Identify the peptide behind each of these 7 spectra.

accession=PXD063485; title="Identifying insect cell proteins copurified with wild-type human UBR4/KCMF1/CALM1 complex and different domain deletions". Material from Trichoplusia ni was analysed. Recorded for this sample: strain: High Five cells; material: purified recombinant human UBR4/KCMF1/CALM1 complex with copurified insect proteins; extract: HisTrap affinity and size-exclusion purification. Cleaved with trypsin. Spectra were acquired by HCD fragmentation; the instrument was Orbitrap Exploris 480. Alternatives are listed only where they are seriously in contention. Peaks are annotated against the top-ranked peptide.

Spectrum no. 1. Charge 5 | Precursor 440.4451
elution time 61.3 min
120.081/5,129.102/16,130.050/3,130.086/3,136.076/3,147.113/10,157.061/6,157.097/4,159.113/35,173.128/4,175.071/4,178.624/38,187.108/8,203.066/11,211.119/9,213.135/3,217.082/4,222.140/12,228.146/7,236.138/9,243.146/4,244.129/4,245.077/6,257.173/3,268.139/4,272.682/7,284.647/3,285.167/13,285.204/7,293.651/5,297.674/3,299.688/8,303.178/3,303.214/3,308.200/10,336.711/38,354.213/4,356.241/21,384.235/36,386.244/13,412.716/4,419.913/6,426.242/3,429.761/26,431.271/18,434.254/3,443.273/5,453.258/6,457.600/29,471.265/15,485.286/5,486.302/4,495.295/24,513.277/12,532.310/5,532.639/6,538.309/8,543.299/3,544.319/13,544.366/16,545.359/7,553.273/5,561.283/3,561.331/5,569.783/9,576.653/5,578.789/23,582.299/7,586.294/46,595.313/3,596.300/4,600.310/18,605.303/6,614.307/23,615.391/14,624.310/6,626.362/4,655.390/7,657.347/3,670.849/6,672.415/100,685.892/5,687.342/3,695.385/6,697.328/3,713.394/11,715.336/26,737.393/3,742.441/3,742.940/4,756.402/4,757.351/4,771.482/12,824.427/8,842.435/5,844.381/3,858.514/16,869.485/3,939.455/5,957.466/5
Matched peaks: [(147.11, "y1 +K"), (303.21, "y2 +R"), (431.27, "y3 +Q"), (272.68, "y4^2+ +L"), (615.39, "y5 +A"), (308.20, "y5^2+"), (672.42, "y6 +G"), (336.71, "y6^2+"), (771.48, "y7 +V"), (386.24, "y7^2+"), (858.51, "y8 +S"), (429.76, "y8^2+"), (486.30, "y9^2+ +I"), (685.89, "y13^2+"), (457.60, "y13^3+"), (742.44, "y14^2+ +L"), (495.30, "y14^3+"), (538.31, "y15^3+ +E"), (576.65, "y16^3+ +D"), (228.15, "b2 +AR"), (285.17, "b3 +G"), (384.24, "b4 +V"), (471.27, "b5 +S"), (236.14, "b5^2+"), (586.29, "b6 +D"), (293.65, "b6^2+"), (715.34, "b7 +E"), (578.79, "b11^2+"), (614.31, "b12^2+ +A"), (670.85, "b13^2+ +I"), (129.10, "y1-18"), (130.09, "y1-17"), (285.20, "y2-18"), (299.69, "y5-17^2+"), (655.39, "y6-17"), (211.12, "b2-17"), (268.14, "b3-17"), (453.26, "b5-18"), (284.65, "b6-18^2+"), (697.33, "b7-18"), (569.78, "b11-18^2+"), (605.30, "b12-18^2+"), (257.17, "a3"), (356.24, "a4"), (443.27, "a5"), (687.34, "a7"), (157.10, "internal-GV"), (159.11, "internal-VS-28"), (175.07, "internal-SD-28"), (187.11, "internal-VS"), (203.07, "internal-SD"), (217.08, "internal-DE-28"), (244.13, "internal-GVS"), (245.08, "internal-DE"), (742.94, "y14^2+ M+1")]
Best candidate: ARGVSDELGRDAISVGALQRK
ID confidence: near certain, 99%
Alternatives: none close
Intensity explained: 72%

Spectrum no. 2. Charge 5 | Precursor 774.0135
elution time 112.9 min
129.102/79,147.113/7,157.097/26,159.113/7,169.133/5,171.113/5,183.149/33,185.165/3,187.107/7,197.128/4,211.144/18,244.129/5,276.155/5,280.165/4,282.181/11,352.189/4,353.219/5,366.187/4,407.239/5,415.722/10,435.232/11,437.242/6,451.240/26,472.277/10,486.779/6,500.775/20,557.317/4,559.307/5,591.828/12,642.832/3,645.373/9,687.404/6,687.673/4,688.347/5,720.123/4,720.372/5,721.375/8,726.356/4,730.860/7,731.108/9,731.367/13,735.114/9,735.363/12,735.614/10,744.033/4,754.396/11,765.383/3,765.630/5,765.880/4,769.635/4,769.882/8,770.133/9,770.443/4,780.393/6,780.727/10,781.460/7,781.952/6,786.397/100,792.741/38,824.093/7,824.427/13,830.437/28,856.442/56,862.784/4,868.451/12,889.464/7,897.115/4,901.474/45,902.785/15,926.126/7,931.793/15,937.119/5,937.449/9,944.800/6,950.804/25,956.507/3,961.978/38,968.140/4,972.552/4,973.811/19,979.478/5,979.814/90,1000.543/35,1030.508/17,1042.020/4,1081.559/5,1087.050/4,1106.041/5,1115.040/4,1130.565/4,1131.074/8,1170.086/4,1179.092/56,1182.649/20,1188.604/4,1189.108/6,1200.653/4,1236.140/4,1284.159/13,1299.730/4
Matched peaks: [(147.11, "y1 +K"), (276.16, "y2 +E"), (472.28, "y4 +PV"), (559.31, "y5 +S"), (687.40, "y6 +K"), (961.98, "y16^2+"), (1030.51, "y17^2+ +H"), (1087.05, "y18^2+ +L"), (1130.57, "y19^2+ +S"), (1179.09, "y20^2+ +P"), (786.40, "y20^3+"), (824.09, "y21^3+ +L"), (1284.16, "y22^2+ +P"), (856.44, "y22^3+"), (889.46, "y23^3+ +V"), (731.37, "b6"), (366.19, "b6^2+"), (830.44, "b7 +V"), (415.72, "b7^2+"), (901.47, "b8 +A"), (451.24, "b8^2+"), (1000.54, "b9 +V"), (500.78, "b9^2+"), (557.32, "b10^2+ +L"), (1200.65, "b11 +S"), (1299.73, "b12 +V"), (972.55, "b18^2+"), (129.10, "y1-18"), (1170.09, "y20-18^2+"), (1182.65, "b11-18"), (591.83, "b11-18^2+"), (159.11, "internal-SV-28"), (169.13, "internal-VP-28"), (171.11, "internal-VA"), (183.15, "internal-PL-28"), (187.11, "internal-SV"), (197.13, "internal-VP"), (211.14, "internal-PL"), (244.13, "internal-DK"), (435.23, "internal-PSLH"), (645.37, "internal-PLPSLH"), (824.43, "y21^3+ M+1"), (1131.07, "y19^2+ M+1")]
Best candidate: MAC[Carbamidomethyl]RVLVAVLSVPLPSLHPEFDRFVETDKSPVEK
ID confidence: near certain, 99%
Alternatives: none close
Intensity explained: 60%

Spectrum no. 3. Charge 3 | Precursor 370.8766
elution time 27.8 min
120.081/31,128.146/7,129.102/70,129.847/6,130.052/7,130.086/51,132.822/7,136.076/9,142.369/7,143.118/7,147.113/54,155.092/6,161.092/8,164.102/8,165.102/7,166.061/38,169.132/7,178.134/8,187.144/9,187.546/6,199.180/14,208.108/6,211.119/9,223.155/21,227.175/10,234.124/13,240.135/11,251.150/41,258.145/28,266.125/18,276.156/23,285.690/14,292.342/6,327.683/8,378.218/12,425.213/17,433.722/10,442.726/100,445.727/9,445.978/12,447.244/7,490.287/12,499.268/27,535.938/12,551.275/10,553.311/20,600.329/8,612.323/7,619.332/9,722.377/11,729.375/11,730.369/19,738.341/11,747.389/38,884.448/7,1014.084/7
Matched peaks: [(147.11, "y1 +K"), (276.16, "y2 +E"), (490.29, "y4 +TL"), (619.33, "y5 +E"), (747.39, "y6 +Q"), (884.45, "y7 +H"), (442.73, "y7^2+"), (499.27, "y8^2+ +I"), (227.18, "b2 +II"), (722.38, "b6"), (129.10, "y1-18"), (130.09, "y1-17"), (258.15, "y2-18"), (729.38, "y6-18"), (730.37, "y6-17"), (433.72, "y7-18^2+"), (199.18, "a2"), (223.16, "internal-IH-28"), (251.15, "internal-IH"), (266.13, "internal-HQ")]
Best candidate: IIHQETLEK
ID confidence: near certain, 99%
Alternatives: none close
Intensity explained: 61%

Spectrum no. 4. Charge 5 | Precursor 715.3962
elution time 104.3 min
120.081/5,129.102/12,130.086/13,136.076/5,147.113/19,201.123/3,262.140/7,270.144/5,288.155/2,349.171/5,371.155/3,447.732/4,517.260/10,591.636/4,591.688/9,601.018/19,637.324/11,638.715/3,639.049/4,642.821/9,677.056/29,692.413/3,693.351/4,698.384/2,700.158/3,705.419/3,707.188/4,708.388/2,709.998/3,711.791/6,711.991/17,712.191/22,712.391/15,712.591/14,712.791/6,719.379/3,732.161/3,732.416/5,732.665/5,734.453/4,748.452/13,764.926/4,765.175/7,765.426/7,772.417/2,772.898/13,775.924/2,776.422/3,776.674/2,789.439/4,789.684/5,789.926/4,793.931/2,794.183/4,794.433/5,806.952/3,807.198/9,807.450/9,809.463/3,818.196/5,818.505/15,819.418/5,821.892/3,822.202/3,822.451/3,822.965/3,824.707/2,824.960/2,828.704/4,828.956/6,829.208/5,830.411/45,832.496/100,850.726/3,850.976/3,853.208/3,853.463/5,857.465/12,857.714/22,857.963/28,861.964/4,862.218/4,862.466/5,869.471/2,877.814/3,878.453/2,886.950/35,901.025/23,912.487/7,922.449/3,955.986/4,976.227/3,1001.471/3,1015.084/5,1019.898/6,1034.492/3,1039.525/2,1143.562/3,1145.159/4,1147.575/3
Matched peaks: [(147.11, "y1 +K"), (262.14, "y2 +D"), (349.17, "y3 +S"), (517.26, "y5 +PA"), (1034.49, "y9"), (1147.58, "y10 +L"), (642.82, "y11^2+ +H"), (772.90, "y13^2+ +IF"), (830.41, "y14^2+ +D"), (886.95, "y15^2+ +I"), (591.64, "y15^3+"), (637.32, "y16^3+ +H"), (1039.53, "y18^2+ +PA"), (693.35, "y18^3+"), (288.16, "b3 +SSL"), (748.45, "b14^2+"), (832.50, "b16^2+ +PA"), (901.03, "b17^2+ +H"), (601.02, "b17^3+"), (638.72, "b18^3+ +I"), (1015.08, "b19^2+ +D"), (677.06, "b19^3+"), (1145.16, "b21^2+ +IF"), (809.46, "b22^3+ +H"), (129.10, "y1-18"), (130.09, "y1-17"), (821.89, "y14-17^2+"), (270.14, "b3-18"), (711.79, "parent-18^5+"), (711.99, "parent-17^5+"), (201.12, "internal-SL"), (371.16, "internal-PASD"), (120.08, "Imm-F"), (639.05, "b18^3+ M+1"), (712.19, "parent-17^5+ M+1"), (712.39, "parent-17^5+ M+2"), (712.59, "parent-17^5+ M+3")]
Best candidate: SSLLAVLGRREVTIPAHIDIFHLTREMPASDK
ID confidence: very likely, 90%
Alternatives: none close
Intensity explained: 61%

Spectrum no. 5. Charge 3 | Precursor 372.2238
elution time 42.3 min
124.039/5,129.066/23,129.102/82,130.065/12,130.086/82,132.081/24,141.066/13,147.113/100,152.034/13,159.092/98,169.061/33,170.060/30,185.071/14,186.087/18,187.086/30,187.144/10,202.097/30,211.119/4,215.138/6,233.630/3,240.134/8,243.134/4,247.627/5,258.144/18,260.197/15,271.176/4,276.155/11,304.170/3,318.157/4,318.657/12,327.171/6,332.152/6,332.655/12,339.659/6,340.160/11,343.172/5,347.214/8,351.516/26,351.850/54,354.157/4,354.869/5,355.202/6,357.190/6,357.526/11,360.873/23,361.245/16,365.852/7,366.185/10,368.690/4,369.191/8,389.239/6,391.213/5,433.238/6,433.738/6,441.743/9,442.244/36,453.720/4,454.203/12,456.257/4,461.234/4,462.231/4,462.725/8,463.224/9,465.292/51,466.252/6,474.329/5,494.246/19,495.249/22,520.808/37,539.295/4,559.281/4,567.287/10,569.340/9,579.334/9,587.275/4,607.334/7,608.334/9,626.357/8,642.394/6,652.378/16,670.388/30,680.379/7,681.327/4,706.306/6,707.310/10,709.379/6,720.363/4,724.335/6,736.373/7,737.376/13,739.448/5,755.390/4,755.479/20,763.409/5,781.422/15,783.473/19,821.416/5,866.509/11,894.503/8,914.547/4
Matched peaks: [(147.11, "y1 +K"), (260.20, "y2 +I"), (361.25, "y3 +T"), (474.33, "y4 +I"), (465.29, "y8^2+"), (186.09, "b2 +GQ"), (129.10, "y1-18"), (130.09, "y1-17"), (520.81, "y9-17^2+"), (169.06, "b2-17"), (343.17, "internal-GER"), (456.26, "internal-GERI")]
Best candidate: GQGERIITIK
ID confidence: near certain, 98%
Alternatives: none close
Intensity explained: 30%

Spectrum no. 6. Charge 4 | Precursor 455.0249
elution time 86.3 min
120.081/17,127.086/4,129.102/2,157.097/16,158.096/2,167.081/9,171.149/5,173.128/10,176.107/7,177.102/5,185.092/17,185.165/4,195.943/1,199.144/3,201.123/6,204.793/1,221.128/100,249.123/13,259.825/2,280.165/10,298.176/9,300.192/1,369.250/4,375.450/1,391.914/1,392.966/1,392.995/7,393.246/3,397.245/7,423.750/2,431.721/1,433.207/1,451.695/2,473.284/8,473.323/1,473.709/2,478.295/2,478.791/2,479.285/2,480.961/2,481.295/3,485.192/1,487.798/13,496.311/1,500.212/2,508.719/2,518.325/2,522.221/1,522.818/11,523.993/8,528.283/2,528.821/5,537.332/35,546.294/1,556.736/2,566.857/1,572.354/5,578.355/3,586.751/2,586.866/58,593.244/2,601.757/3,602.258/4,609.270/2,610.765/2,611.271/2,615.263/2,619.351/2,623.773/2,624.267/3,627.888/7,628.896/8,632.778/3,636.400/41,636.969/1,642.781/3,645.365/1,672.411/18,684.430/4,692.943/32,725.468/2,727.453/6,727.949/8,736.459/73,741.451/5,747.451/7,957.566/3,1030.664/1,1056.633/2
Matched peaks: [(747.45, "y6"), (487.80, "y8^2+ +AR"), (537.33, "y9^2+ +V"), (586.87, "y10^2+ +V"), (636.40, "y11^2+ +V"), (692.94, "y12^2+ +L"), (736.46, "y13^2+ +S"), (393.00, "y14^4+ +P"), (249.12, "b2 +TF"), (433.21, "b4 +PS"), (546.29, "b5 +L"), (645.37, "b6 +V"), (129.10, "y1-18"), (201.12, "y2-17"), (957.57, "y8-17"), (479.29, "y8-17^2+"), (1056.63, "y9-17"), (528.82, "y9-17^2+"), (578.36, "y10-17^2+"), (627.89, "y11-17^2+"), (684.43, "y12-17^2+"), (727.45, "y13-18^2+"), (727.95, "y13-17^2+"), (528.28, "b5-18"), (221.13, "a2"), (157.10, "internal-PS-28"), (167.08, "internal-PS-18"), (171.15, "internal-VV-28"), (185.09, "internal-PS"), (199.14, "internal-VV"), (280.17, "internal-PSL-18"), (298.18, "internal-PSL"), (300.19, "internal-SLV"), (369.25, "internal-VVVA"), (397.25, "internal-PSLV"), (496.31, "internal-PSLVV"), (120.08, "Imm-F"), (393.25, "y14^4+ M+1")]
Best candidate: TFPSLVVVARPYLRAK
ID confidence: near certain, 99%
Alternatives: none close
Intensity explained: 76%

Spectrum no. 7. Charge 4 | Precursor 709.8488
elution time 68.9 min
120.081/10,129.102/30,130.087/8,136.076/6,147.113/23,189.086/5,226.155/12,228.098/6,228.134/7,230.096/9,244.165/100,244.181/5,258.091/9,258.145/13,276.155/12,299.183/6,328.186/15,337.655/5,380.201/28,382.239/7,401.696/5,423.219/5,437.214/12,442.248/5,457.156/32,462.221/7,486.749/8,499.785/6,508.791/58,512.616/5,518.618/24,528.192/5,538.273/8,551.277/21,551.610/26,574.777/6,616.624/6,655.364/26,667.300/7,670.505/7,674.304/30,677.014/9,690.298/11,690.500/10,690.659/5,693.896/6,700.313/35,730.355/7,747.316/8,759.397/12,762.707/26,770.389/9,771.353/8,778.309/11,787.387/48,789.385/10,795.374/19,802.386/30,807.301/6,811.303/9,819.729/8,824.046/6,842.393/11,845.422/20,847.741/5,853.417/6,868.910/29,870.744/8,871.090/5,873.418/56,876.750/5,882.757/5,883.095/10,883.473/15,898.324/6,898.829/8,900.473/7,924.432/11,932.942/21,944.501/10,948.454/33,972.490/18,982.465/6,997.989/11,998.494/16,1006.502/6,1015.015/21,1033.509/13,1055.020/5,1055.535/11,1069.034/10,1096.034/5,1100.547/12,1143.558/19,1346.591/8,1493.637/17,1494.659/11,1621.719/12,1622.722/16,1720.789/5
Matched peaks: [(147.11, "y1 +K"), (244.17, "y2 +P"), (700.31, "y6"), (771.35, "y7 +A"), (842.39, "y8 +A"), (795.37, "y14^2+"), (868.91, "y15^2+ +F"), (932.94, "y16^2+ +Q"), (982.47, "y17^2+ +V"), (299.18, "b3 +AAR"), (802.39, "b8"), (401.70, "b8^2+"), (873.42, "b9 +A"), (437.21, "b9^2+"), (972.49, "b10 +V"), (486.75, "b10^2+"), (1100.55, "b11 +Q"), (948.45, "b17^2+"), (997.99, "b18^2+ +V"), (1033.51, "b19^2+ +A"), (1069.03, "b20^2+ +A"), (129.10, "y1-18"), (130.09, "y1-17"), (226.16, "y2-18"), (924.43, "y9-17"), (845.42, "a9"), (944.50, "a10"), (228.13, "internal-GAV"), (457.16, "internal-PEDD"), (120.08, "Imm-F"), (136.08, "Imm-Y"), (998.49, "b18^2+ M+1")]
Best candidate: AARPYGEGAVQFYERAEVAAPEDDPK
ID confidence: very likely, 90%
Alternatives: none close
Intensity explained: 44%